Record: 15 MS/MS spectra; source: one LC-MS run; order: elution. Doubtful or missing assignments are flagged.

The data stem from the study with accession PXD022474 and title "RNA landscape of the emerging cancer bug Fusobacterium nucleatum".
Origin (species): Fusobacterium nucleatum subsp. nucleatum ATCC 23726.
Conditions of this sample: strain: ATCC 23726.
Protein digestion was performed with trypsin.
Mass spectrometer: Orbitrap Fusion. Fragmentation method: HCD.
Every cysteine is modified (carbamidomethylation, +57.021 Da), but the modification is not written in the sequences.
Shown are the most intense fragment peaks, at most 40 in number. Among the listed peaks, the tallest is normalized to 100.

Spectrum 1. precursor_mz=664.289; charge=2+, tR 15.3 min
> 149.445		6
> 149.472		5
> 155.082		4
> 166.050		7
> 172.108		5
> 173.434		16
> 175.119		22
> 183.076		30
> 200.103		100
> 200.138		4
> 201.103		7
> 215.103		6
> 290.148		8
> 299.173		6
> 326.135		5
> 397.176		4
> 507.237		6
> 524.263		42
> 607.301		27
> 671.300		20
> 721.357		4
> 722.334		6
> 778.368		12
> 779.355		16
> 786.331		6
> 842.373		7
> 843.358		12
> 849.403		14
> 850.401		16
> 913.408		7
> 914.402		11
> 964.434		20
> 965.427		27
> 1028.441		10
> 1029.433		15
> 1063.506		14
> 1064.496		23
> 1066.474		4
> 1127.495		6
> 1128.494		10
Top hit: AQVDAGN(+0.98)M(+15.99)PHDR - confident
Protein match: Electron transfer flavoprotein FAD-binding domain protein (etfA, D5RDU7)
Ion assignments:
> 149.445		6 (?)
> 149.472		5 (?)
> 155.082		4 (?)
> 166.050		7 (?)
> 172.108		5 (a2)
> 173.434		16 (?)
> 175.119		22 (y1)
> 183.076		30 (b2-NH3)
> 200.103		100 (b2)
> 200.138		4 (?)
> 201.103		7 (?)
> 215.103		6 (internal VD)
> 290.148		8 (y2)
> 299.173		6 (b3)
> 326.135		5 (?)
> 397.176		4 (b4-NH3)
> 507.237		6 (y4-NH3)
> 524.263		42 (y4)
> 607.301		27 (y5-CH4SO)
> 671.300		20 (y5)
> 721.357		4 (?)
> 722.334		6 (y6-CH4SO)
> 778.368		12 (?)
> 779.355		16 (y7-CH4SO)
> 786.331		6 (y6)
> 842.373		7 (?)
> 843.358		12 (y7)
> 849.403		14 (?)
> 850.401		16 (?)
> 913.408		7 (?)
> 914.402		11 (y8)
> 964.434		20 (?)
> 965.427		27 (?)
> 1028.441		10 (?)
> 1029.433		15 (y9)
> 1063.506		14 (?)
> 1064.496		23 (?)
> 1066.474		4 (?)
> 1127.495		6 (?)
> 1128.494		10 (y10)

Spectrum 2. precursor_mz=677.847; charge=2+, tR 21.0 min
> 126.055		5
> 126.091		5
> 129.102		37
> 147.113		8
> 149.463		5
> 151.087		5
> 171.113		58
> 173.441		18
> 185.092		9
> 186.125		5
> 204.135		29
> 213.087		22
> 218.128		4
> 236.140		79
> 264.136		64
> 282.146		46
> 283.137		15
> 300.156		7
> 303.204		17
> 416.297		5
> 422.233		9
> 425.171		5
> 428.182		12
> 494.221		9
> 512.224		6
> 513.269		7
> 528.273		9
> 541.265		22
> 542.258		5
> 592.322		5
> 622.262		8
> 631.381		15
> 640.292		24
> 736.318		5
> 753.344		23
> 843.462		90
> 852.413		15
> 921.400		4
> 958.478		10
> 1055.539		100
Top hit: (+42.01)-EKPDPDSQIVGK - probable
Protein match: SH3b domain-containing protein (HMPREF0397_0745, D5RC10)
Ion assignments:
> 126.055		5 (?)
> 126.091		5 (?)
> 129.102		37 (y1-H2O)
> 147.113		8 (y1)
> 149.463		5 (?)
> 151.087		5 (?)
> 171.113		58 (?)
> 173.441		18 (?)
> 185.092		9 (internal PD-CO)
> 186.125		5 (y2-H2O)
> 204.135		29 (y2)
> 213.087		22 (internal PD)
> 218.128		4 (?)
> 236.140		79 (?)
> 264.136		64 (?)
> 282.146		46 (b2-H2O)
> 283.137		15 (?)
> 300.156		7 (b2)
> 303.204		17 (y3)
> 416.297		5 (?)
> 422.233		9 (y8²⁺)
> 425.171		5 (internal PDPD)
> 428.182		12 (internal PDSQ)
> 494.221		9 (b4-H2O)
> 512.224		6 (?)
> 513.269		7 (?)
> 528.273		9 (y10²⁺)
> 541.265		22 (internal PDSQI)
> 542.258		5 (?)
> 592.322		5 (y11²⁺)
> 622.262		8 (?)
> 631.381		15 (y6)
> 640.292		24 (?)
> 736.318		5 (?)
> 753.344		23 (?)
> 843.462		90 (y8)
> 852.413		15 (?)
> 921.400		4 (b8-H2O)
> 958.478		10 (y9)
> 1055.539		100 (y10)

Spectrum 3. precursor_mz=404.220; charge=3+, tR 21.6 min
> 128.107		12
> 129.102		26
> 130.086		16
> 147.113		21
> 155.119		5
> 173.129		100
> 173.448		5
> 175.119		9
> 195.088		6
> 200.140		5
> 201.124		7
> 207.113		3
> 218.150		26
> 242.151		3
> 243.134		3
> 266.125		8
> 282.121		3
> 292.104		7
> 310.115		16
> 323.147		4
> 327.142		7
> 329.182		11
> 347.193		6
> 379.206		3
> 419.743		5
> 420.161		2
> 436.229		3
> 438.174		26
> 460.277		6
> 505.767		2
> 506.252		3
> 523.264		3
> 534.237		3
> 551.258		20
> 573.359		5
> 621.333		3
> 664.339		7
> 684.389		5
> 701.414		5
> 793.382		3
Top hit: SIN(+0.98)GHQLIEAK - probable
Protein match: Metallo-beta-lactamase domain protein (HMPREF0397_1186, D5RDA1)
Ion assignments:
> 128.107		12 (?)
> 129.102		26 (y1-H2O)
> 130.086		16 (y1-NH3)
> 147.113		21 (y1)
> 155.119		5 (?)
> 173.129		100 (a2)
> 173.448		5 (?)
> 175.119		9 (?)
> 195.088		6 (internal GH)
> 200.140		5 (y2-H2O)
> 201.124		7 (b2)
> 207.113		3 (?)
> 218.150		26 (y2)
> 242.151		3 (internal QL)
> 243.134		3 (internal IE)
> 266.125		8 (internal HQ)
> 282.121		3 (?)
> 292.104		7 (?)
> 310.115		16 (internal N(+0.98)GH)
> 323.147		4 (internal GHQ)
> 327.142		7 (?)
> 329.182		11 (y3-H2O)
> 347.193		6 (y3)
> 379.206		3 (?)
> 419.743		5 (y7²⁺)
> 420.161		2 (?)
> 436.229		3 (internal GHQL)
> 438.174		26 (internal N(+0.98)GHQ)
> 460.277		6 (y4)
> 505.767		2 (y9²⁺)
> 506.252		3 (?)
> 523.264		3 (?)
> 534.237		3 (?)
> 551.258		20 (?)
> 573.359		5 (y5)
> 621.333		3 (?)
> 664.339		7 (?)
> 684.389		5 (y6-NH3)
> 701.414		5 (y6)
> 793.382		3 (?)

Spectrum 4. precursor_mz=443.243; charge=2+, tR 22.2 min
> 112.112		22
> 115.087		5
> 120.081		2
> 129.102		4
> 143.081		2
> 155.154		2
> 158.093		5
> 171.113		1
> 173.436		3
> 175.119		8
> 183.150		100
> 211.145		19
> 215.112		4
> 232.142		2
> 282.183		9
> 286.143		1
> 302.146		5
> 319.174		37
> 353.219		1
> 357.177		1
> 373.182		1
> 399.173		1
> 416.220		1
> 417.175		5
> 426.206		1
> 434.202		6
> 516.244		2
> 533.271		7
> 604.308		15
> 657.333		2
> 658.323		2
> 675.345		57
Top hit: (+26.02)-AIAAVDSGR - probable
Protein match: Acetyl-CoA C-acetyltransferase (atoB, D5RE94)
Ion assignments:
> 112.112		22 (?)
> 115.087		5 (internal AA-CO)
> 120.081		2 (?)
> 129.102		4 (?)
> 143.081		2 (internal AA)
> 155.154		2 (?)
> 158.093		5 (y1-NH3)
> 171.113		1 (internal AV)
> 173.436		3 (?)
> 175.119		8 (y1)
> 183.150		100 (a2)
> 211.145		19 (b2)
> 215.112		4 (y2-NH3)
> 232.142		2 (y2)
> 282.183		9 (b3)
> 286.143		1 (internal AVD)
> 302.146		5 (y3-NH3)
> 319.174		37 (y3)
> 353.219		1 (b4)
> 357.177		1 (internal AAVD)
> 373.182		1 (?)
> 399.173		1 (?)
> 416.220		1 (?)
> 417.175		5 (y4-NH3)
> 426.206		1 (?)
> 434.202		6 (y4)
> 516.244		2 (y5-NH3)
> 533.271		7 (y5)
> 604.308		15 (y6)
> 657.333		2 (y7-H2O)
> 658.323		2 (y7-NH3)
> 675.345		57 (y7)

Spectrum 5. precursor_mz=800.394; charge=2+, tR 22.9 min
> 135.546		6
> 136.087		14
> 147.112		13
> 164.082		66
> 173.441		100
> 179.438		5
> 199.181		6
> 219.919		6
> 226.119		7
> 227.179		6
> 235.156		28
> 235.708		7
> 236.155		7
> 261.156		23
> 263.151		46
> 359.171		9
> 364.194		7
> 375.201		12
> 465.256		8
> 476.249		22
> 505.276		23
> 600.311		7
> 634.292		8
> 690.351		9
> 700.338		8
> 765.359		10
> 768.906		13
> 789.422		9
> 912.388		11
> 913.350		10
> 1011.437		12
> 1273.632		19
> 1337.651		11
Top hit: (+26.02)-HVTTGEGGM(+15.99)VLTNNK - probable
Protein match: UDP-4-keto-6-deoxy-N-acetylglucosamine 4-aminotransferase (pseC, D5RFF7)
Ion assignments:
> 135.546		6 (?)
> 136.087		14 (a1)
> 147.112		13 (y1)
> 164.082		66 (b1)
> 173.441		100 (?)
> 179.438		5 (?)
> 199.181		6 (?)
> 219.919		6 (?)
> 226.119		7 (?)
> 227.179		6 (?)
> 235.156		28 (a2)
> 235.708		7 (?)
> 236.155		7 (?)
> 261.156		23 (y2)
> 263.151		46 (b2)
> 359.171		9 (?)
> 364.194		7 (b3)
> 375.201		12 (y3)
> 465.256		8 (?)
> 476.249		22 (y4)
> 505.276		23 (?)
> 600.311		7 (?)
> 634.292		8 (?)
> 690.351		9 (?)
> 700.338		8 (?)
> 765.359		10 (b8)
> 768.906		13 (?)
> 789.422		9 (?)
> 912.388		11 (b9)
> 913.350		10 (?)
> 1011.437		12 (b10)
> 1273.632		19 (?)
> 1337.651		11 (y13)

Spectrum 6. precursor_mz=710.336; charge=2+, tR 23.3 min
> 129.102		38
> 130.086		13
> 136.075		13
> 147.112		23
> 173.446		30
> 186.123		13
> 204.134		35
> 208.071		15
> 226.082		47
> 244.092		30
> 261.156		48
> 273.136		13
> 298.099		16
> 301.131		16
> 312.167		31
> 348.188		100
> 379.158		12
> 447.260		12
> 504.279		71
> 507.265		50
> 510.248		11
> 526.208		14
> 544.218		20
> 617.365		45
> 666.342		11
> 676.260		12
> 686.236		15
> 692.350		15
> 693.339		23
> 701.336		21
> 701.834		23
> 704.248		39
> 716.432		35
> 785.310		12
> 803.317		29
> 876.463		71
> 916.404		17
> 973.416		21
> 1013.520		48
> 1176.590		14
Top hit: (+42.01)-NSYHCVIGVSGGK - probable
Protein match: N-acetyl sugar amidotransferase (HMPREF0397_1941, D5RFF6)
Ion assignments:
> 129.102		38 (y1-H2O)
> 130.086		13 (y1-NH3)
> 136.075		13 (imm. Y)
> 147.112		23 (y1)
> 173.446		30 (?)
> 186.123		13 (y2-H2O)
> 204.134		35 (y2)
> 208.071		15 (?)
> 226.082		47 (b2-H2O)
> 244.092		30 (b2)
> 261.156		48 (y3)
> 273.136		13 (internal YH-CO)
> 298.099		16 (internal HC)
> 301.131		16 (internal YH)
> 312.167		31 (?)
> 348.188		100 (y4)
> 379.158		12 (a3)
> 447.260		12 (y5)
> 504.279		71 (y6)
> 507.265		50 (y10²⁺)
> 510.248		11 (internal HCVI)
> 526.208		14 (b4-H2O)
> 544.218		20 (b4)
> 617.365		45 (y7)
> 666.342		11 (?)
> 676.260		12 (?)
> 686.236		15 (b5-H2O)
> 692.350		15 (?)
> 693.339		23 (?)
> 701.336		21 (precursor-H2O²⁺)
> 701.834		23 (precursor-NH3²⁺)
> 704.248		39 (b5)
> 716.432		35 (y8)
> 785.310		12 (b6-H2O)
> 803.317		29 (b6)
> 876.463		71 (y9)
> 916.404		17 (b7)
> 973.416		21 (b8)
> 1013.520		48 (y10)
> 1176.590		14 (y11)

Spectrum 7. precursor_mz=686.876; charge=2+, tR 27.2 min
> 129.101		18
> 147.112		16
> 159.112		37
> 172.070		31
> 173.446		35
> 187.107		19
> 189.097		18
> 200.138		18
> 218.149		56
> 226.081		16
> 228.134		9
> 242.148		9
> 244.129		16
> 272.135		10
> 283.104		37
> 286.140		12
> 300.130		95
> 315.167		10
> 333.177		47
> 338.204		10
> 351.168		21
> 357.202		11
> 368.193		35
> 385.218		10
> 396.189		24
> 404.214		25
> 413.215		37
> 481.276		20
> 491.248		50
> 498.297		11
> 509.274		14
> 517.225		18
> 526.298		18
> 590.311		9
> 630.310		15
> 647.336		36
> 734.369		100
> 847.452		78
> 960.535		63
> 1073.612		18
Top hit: GNQLLISGVSAN(+0.98)AK - confident
Protein match: DNA polymerase III, beta subunit (dnaN, D5RAM5)
Ion assignments:
> 129.101		18 (y1-H2O)
> 147.112		16 (y1)
> 159.112		37 (internal VS-CO)
> 172.070		31 (b2)
> 173.446		35 (?)
> 187.107		19 (internal VS)
> 189.097		18 (?)
> 200.138		18 (y2-H2O)
> 218.149		56 (y2)
> 226.081		16 (?)
> 228.134		9 (?)
> 242.148		9 (internal QL)
> 244.129		16 (internal SGV)
> 272.135		10 (a3)
> 283.104		37 (b3-NH3)
> 286.140		12 (?)
> 300.130		95 (b3)
> 315.167		10 (y7-H2O²⁺)
> 333.177		47 (y3)
> 338.204		10 (?)
> 351.168		21 (?)
> 357.202		11 (?)
> 368.193		35 (?)
> 385.218		10 (a4)
> 396.189		24 (b4-NH3)
> 404.214		25 (y4)
> 413.215		37 (b4)
> 481.276		20 (?)
> 491.248		50 (y5)
> 498.297		11 (?)
> 509.274		14 (b5-NH3)
> 517.225		18 (?)
> 526.298		18 (b5)
> 590.311		9 (y6)
> 630.310		15 (y7-NH3)
> 647.336		36 (y7)
> 734.369		100 (y8)
> 847.452		78 (y9)
> 960.535		63 (y10)
> 1073.612		18 (y11)

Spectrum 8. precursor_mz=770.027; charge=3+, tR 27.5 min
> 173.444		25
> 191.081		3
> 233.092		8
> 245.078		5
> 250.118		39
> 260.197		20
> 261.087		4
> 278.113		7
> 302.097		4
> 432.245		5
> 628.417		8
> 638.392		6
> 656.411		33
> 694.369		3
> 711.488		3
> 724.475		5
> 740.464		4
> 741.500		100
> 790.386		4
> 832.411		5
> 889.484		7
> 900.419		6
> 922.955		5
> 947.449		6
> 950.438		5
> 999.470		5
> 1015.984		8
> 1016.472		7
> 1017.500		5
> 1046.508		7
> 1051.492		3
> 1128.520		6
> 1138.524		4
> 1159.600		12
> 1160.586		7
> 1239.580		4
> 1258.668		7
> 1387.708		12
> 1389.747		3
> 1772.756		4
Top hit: NYGEDENVEVIVDREN(+0.98)GDIK - confident
Protein match: Transcription termination/antitermination protein NusA (nusA, D5RDJ3)
Ion assignments:
> 173.444		25 (?)
> 191.081		3 (?)
> 233.092		8 (?)
> 245.078		5 (?)
> 250.118		39 (a2)
> 260.197		20 (y2)
> 261.087		4 (b2-NH3)
> 278.113		7 (b2)
> 302.097		4 (internal GED)
> 432.245		5 (y4)
> 628.417		8 (?)
> 638.392		6 (?)
> 656.411		33 (?)
> 694.369		3 (y12²⁺)
> 711.488		3 (?)
> 724.475		5 (?)
> 740.464		4 (?)
> 741.500		100 (?)
> 790.386		4 (?)
> 832.411		5 (y7)
> 889.484		7 (?)
> 900.419		6 (?)
> 922.955		5 (y16²⁺)
> 947.449		6 (y8)
> 950.438		5 (?)
> 999.470		5 (?)
> 1015.984		8 (y18²⁺)
> 1016.472		7 (?)
> 1017.500		5 (?)
> 1046.508		7 (y9)
> 1051.492		3 (?)
> 1128.520		6 (?)
> 1138.524		4 (?)
> 1159.600		12 (y10)
> 1160.586		7 (?)
> 1239.580		4 (?)
> 1258.668		7 (y11)
> 1387.708		12 (y12)
> 1389.747		3 (?)
> 1772.756		4 (?)

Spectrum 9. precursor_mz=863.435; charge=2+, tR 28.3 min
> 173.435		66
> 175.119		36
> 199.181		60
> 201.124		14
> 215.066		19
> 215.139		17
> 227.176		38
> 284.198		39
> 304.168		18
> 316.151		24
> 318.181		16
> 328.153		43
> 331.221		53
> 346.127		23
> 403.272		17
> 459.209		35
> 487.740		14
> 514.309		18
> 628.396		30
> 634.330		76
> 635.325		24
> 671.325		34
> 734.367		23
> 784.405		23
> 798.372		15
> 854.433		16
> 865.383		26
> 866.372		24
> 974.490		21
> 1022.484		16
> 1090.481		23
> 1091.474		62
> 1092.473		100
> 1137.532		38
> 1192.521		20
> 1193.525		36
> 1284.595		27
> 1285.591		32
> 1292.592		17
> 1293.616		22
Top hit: ITEDLYW(+3.99)IGANDRR - possible
Ion assignments:
> 173.435		66 (?)
> 175.119		36 (y1)
> 199.181		60 (?)
> 201.124		14 (?)
> 215.066		19 (?)
> 215.139		17 (b2)
> 227.176		38 (?)
> 284.198		39 (?)
> 304.168		18 (?)
> 316.151		24 (?)
> 318.181		16 (?)
> 328.153		43 (?)
> 331.221		53 (y2)
> 346.127		23 (internal TED)
> 403.272		17 (?)
> 459.209		35 (b4)
> 487.740		14 (y8-NH3²⁺)
> 514.309		18 (?)
> 628.396		30 (?)
> 634.330		76 (y10²⁺)
> 635.325		24 (?)
> 671.325		34 (y6-NH3)
> 734.367		23 (?)
> 784.405		23 (y7-NH3)
> 798.372		15 (y13-NH3²⁺)
> 854.433		16 (precursor-H2O²⁺)
> 865.383		26 (?)
> 866.372		24 (?)
> 974.490		21 (y8-NH3)
> 1022.484		16 (?)
> 1090.481		23 (?)
> 1091.474		62 (?)
> 1092.473		100 (?)
> 1137.532		38 (?)
> 1192.521		20 (?)
> 1193.525		36 (?)
> 1284.595		27 (?)
> 1285.591		32 (?)
> 1292.592		17 (?)
> 1293.616		22 (?)

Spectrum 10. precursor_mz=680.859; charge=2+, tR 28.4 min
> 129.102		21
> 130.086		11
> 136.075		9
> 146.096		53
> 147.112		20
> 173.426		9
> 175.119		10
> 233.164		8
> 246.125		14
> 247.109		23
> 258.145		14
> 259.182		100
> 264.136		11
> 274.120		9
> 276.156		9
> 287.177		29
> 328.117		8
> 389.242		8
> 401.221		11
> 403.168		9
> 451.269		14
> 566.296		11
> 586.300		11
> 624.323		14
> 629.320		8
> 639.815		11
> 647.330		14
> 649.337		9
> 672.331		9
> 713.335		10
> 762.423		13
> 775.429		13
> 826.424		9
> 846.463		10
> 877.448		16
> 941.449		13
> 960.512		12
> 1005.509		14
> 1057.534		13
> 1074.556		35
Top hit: (+26.02)-IFNNAKEELEK - possible
Ion assignments:
> 129.102		21 (y1-H2O)
> 130.086		11 (y1-NH3)
> 136.075		9 (?)
> 146.096		53 (?)
> 147.112		20 (y1)
> 173.426		9 (?)
> 175.119		10 (?)
> 233.164		8 (?)
> 246.125		14 (?)
> 247.109		23 (?)
> 258.145		14 (y2-H2O)
> 259.182		100 (a2)
> 264.136		11 (?)
> 274.120		9 (?)
> 276.156		9 (y2)
> 287.177		29 (b2)
> 328.117		8 (?)
> 389.242		8 (y3)
> 401.221		11 (b3)
> 403.168		9 (?)
> 451.269		14 (?)
> 566.296		11 (?)
> 586.300		11 (b5)
> 624.323		14 (?)
> 629.320		8 (y5-H2O)
> 639.815		11 (?)
> 647.330		14 (y5)
> 649.337		9 (?)
> 672.331		9 (?)
> 713.335		10 (?)
> 762.423		13 (?)
> 775.429		13 (y6)
> 826.424		9 (b7-NH3)
> 846.463		10 (y7)
> 877.448		16 (?)
> 941.449		13 (?)
> 960.512		12 (y8)
> 1005.509		14 (?)
> 1057.534		13 (y9-NH3)
> 1074.556		35 (y9)

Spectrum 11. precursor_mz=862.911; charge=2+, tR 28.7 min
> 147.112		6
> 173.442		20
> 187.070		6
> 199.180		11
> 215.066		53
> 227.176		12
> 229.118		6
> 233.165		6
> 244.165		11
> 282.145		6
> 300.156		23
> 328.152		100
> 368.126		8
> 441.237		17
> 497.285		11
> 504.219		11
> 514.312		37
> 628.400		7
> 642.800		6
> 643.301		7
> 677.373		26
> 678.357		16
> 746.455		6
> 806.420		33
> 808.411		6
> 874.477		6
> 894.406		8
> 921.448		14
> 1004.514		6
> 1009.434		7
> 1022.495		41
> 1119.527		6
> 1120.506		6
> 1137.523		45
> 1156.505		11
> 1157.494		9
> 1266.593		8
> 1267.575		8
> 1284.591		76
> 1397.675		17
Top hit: (+42.01)-GDIIFDTDEYPNRK - probable
Protein match: Acetyl-CoA C-acetyltransferase (atoB, D5RE94)
Ion assignments:
> 147.112		6 (y1)
> 173.442		20 (?)
> 187.070		6 (a2)
> 199.180		11 (internal II-CO)
> 215.066		53 (b2)
> 227.176		12 (internal II)
> 229.118		6 (internal DI)
> 233.165		6 (?)
> 244.165		11 (?)
> 282.145		6 (?)
> 300.156		23 (a3)
> 328.152		100 (b3)
> 368.126		8 (?)
> 441.237		17 (b4)
> 497.285		11 (y4-NH3)
> 504.219		11 (?)
> 514.312		37 (y4)
> 628.400		7 (?)
> 642.800		6 (y10²⁺)
> 643.301		7 (y10²⁺ M+1)
> 677.373		26 (y5)
> 678.357		16 (?)
> 746.455		6 (?)
> 806.420		33 (y6)
> 808.411		6 (?)
> 874.477		6 (?)
> 894.406		8 (?)
> 921.448		14 (y7)
> 1004.514		6 (?)
> 1009.434		7 (?)
> 1022.495		41 (y8)
> 1119.527		6 (?)
> 1120.506		6 (?)
> 1137.523		45 (y9)
> 1156.505		11 (?)
> 1157.494		9 (?)
> 1266.593		8 (?)
> 1267.575		8 (y10-NH3)
> 1284.591		76 (y10)
> 1397.675		17 (y11)

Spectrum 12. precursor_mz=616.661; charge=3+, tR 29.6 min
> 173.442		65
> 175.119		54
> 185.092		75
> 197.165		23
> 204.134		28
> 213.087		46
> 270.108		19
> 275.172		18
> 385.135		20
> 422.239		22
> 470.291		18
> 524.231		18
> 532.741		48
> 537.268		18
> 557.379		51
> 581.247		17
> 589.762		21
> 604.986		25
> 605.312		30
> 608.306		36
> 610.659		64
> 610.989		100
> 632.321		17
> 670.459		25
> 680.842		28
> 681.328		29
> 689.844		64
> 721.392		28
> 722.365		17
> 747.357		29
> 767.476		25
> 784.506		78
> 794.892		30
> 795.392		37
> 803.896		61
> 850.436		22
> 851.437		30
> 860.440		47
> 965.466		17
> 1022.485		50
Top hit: KLLDQGQAGDNIGVLLR plus a calcium ion in place of two protons (+37.947 Da), site not determined - probable
Protein match: Elongation factor Tu (tuf, Q8R603)
Ion assignments:
> 173.442		65 (?)
> 175.119		54 (y1)
> 185.092		75 (?)
> 197.165		23 (?)
> 204.134		28 (?)
> 213.087		46 (?)
> 270.108		19 (?)
> 275.172		18 (?)
> 385.135		20 (?)
> 422.239		22 (?)
> 470.291		18 (?)
> 524.231		18 (b10-NH3²⁺)
> 532.741		48 (b10²⁺)
> 537.268		18 (?)
> 557.379		51 (y5)
> 581.247		17 (b11-NH3²⁺)
> 589.762		21 (b11²⁺)
> 604.986		25 (?)
> 605.312		30 (?)
> 608.306		36 (?)
> 610.659		64 (precursor-H2O³⁺)
> 610.989		100 (precursor-NH3³⁺)
> 632.321		17 (?)
> 670.459		25 (y6)
> 680.842		28 (y13-H2O²⁺)
> 681.328		29 (y13-NH3²⁺)
> 689.844		64 (y13²⁺)
> 721.392		28 (?)
> 722.365		17 (?)
> 747.357		29 (y14²⁺)
> 767.476		25 (y7-NH3)
> 784.506		78 (y7)
> 794.892		30 (y15-H2O²⁺)
> 795.392		37 (y15-NH3²⁺)
> 803.896		61 (y15²⁺)
> 850.436		22 (?)
> 851.437		30 (y16-H2O²⁺)
> 860.440		47 (y16²⁺)
> 965.466		17 (?)
> 1022.485		50 (?)

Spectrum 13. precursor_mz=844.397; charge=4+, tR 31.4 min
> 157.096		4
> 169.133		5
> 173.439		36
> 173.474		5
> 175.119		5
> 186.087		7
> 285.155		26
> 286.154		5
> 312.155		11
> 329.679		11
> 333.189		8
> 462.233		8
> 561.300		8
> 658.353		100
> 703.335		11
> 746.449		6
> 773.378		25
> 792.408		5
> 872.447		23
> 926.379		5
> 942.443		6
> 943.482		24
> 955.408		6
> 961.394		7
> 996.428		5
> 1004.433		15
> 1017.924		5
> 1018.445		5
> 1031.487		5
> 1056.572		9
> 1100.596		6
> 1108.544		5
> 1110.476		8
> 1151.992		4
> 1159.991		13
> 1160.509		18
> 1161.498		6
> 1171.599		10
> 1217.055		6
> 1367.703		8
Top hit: VGQIYNEEEKDSVTYVDPVDIAVDPVEGTR + a potassium ion in place of a proton (+37.956 Da) (site open) - possible
Ion assignments:
> 157.096		4 (b2)
> 169.133		5 (?)
> 173.439		36 (?)
> 173.474		5 (?)
> 175.119		5 (y1)
> 186.087		7 (internal GQ)
> 285.155		26 (b3)
> 286.154		5 (?)
> 312.155		11 (internal PVD)
> 329.679		11 (y6²⁺)
> 333.189		8 (y3)
> 462.233		8 (y4)
> 561.300		8 (b5)
> 658.353		100 (y6)
> 703.335		11 (?)
> 746.449		6 (?)
> 773.378		25 (y7)
> 792.408		5 (?)
> 872.447		23 (y8)
> 926.379		5 (?)
> 942.443		6 (y17²⁺)
> 943.482		24 (y9)
> 955.408		6 (?)
> 961.394		7 (?)
> 996.428		5 (?)
> 1004.433		15 (b17²⁺)
> 1017.924		5 (?)
> 1018.445		5 (?)
> 1031.487		5 (?)
> 1056.572		9 (y10)
> 1100.596		6 (?)
> 1108.544		5 (?)
> 1110.476		8 (?)
> 1151.992		4 (?)
> 1159.991		13 (b20²⁺)
> 1160.509		18 (?)
> 1161.498		6 (?)
> 1171.599		10 (y11)
> 1217.055		6 (?)
> 1367.703		8 (y13)

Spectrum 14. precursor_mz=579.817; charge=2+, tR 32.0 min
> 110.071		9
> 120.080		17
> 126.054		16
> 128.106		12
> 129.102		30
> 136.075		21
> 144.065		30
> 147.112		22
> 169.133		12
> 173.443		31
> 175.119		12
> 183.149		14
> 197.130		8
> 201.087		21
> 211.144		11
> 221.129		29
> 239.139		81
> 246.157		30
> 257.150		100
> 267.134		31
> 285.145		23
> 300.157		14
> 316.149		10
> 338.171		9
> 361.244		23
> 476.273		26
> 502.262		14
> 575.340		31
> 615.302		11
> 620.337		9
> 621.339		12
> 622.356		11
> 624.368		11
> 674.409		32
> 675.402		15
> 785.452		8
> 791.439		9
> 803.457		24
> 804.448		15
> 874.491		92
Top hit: (+42.01)-EIAEVVDTLK - likely
Ion assignments:
> 110.071		9 (?)
> 120.080		17 (?)
> 126.054		16 (?)
> 128.106		12 (?)
> 129.102		30 (y1-H2O)
> 136.075		21 (?)
> 144.065		30 (a1)
> 147.112		22 (y1)
> 169.133		12 (?)
> 173.443		31 (?)
> 175.119		12 (?)
> 183.149		14 (?)
> 197.130		8 (?)
> 201.087		21 (internal AE)
> 211.144		11 (?)
> 221.129		29 (?)
> 239.139		81 (?)
> 246.157		30 (?)
> 257.150		100 (a2)
> 267.134		31 (b2-H2O)
> 285.145		23 (b2)
> 300.157		14 (internal AEV)
> 316.149		10 (internal VDT)
> 338.171		9 (b3-H2O)
> 361.244		23 (y3)
> 476.273		26 (y4)
> 502.262		14 (?)
> 575.340		31 (y5)
> 615.302		11 (?)
> 620.337		9 (?)
> 621.339		12 (?)
> 622.356		11 (?)
> 624.368		11 (?)
> 674.409		32 (y6)
> 675.402		15 (?)
> 785.452		8 (?)
> 791.439		9 (?)
> 803.457		24 (y7)
> 804.448		15 (?)
> 874.491		92 (y8)

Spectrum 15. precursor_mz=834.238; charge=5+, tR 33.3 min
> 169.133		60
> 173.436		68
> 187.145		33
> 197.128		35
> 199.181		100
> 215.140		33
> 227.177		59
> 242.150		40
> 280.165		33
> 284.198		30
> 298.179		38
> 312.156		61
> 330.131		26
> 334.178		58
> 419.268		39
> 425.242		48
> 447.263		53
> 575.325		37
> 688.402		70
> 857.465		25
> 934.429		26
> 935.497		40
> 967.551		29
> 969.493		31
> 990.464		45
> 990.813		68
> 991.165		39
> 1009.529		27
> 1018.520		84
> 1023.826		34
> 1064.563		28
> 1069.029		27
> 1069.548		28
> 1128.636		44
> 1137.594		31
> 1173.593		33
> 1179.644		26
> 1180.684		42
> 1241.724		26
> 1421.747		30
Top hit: ILGYLQPVTLVSTFM(+15.99)AAHATPPEYKDNKEGYVQEVIK isolated at M+1 - probable
Protein match: Imidazolonepropionase (hutI, Q8RFG1)
Ion assignments:
> 169.133		60 (?)
> 173.436		68 (?)
> 187.145		33 (?)
> 197.128		35 (?)
> 199.181		100 (a2)
> 215.140		33 (?)
> 227.177		59 (b2)
> 242.150		40 (?)
> 280.165		33 (internal PVT-H2O)
> 284.198		30 (b3)
> 298.179		38 (internal PVT)
> 312.156		61 (?)
> 330.131		26 (?)
> 334.178		58 (internal LGY)
> 419.268		39 (a4)
> 425.242		48 (?)
> 447.263		53 (b4)
> 575.325		37 (?)
> 688.402		70 (b6)
> 857.465		25 (?)
> 934.429		26 (?)
> 935.497		40 (?)
> 967.551		29 (b9-H2O)
> 969.493		31 (?)
> 990.464		45 (y26³⁺)
> 990.813		68 (?)
> 991.165		39 (?)
> 1009.529		27 (y17-H2O²⁺)
> 1018.520		84 (y17²⁺)
> 1023.826		34 (?)
> 1064.563		28 (y9)
> 1069.029		27 (y18²⁺)
> 1069.548		28 (?)
> 1128.636		44 (?)
> 1137.594		31 (?)
> 1173.593		33 (?)
> 1179.644		26 (?)
> 1180.684		42 (b11-NH3)
> 1241.724		26 (?)
> 1421.747		30 (y12)